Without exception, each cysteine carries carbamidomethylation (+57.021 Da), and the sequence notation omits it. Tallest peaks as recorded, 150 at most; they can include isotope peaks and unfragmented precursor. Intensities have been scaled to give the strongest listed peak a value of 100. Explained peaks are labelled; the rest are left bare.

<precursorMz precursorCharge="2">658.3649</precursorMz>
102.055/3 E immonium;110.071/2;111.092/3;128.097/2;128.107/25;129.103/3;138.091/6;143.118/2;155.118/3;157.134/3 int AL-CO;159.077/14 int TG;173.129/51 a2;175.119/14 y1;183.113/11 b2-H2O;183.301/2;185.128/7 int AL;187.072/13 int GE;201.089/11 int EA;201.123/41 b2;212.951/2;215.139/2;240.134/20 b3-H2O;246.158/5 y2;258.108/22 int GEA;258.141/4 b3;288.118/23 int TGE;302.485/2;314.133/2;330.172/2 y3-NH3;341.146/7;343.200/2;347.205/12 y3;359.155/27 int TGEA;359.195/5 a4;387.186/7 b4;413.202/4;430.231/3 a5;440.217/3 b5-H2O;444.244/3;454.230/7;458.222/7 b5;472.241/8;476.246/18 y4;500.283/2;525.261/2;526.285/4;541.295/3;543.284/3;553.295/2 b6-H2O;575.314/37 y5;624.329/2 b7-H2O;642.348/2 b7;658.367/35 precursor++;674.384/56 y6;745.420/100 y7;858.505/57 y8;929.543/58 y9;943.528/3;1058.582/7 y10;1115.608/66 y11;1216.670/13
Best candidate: VTGEALAVVETAR [99%]
PTMs: none | Molecular formula: C56H98N16O20 | Monoisotopic mass: 1314.7143 Da | Mass error: +0.7 ppm | Cleavages seen: 11 of 12

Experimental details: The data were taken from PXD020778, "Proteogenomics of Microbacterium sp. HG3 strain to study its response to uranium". organism=Microbacterium sp. Experimental condition: strain: HG3. Enzymatic digestion was performed using trypsin. Instrument | Q Exactive HF.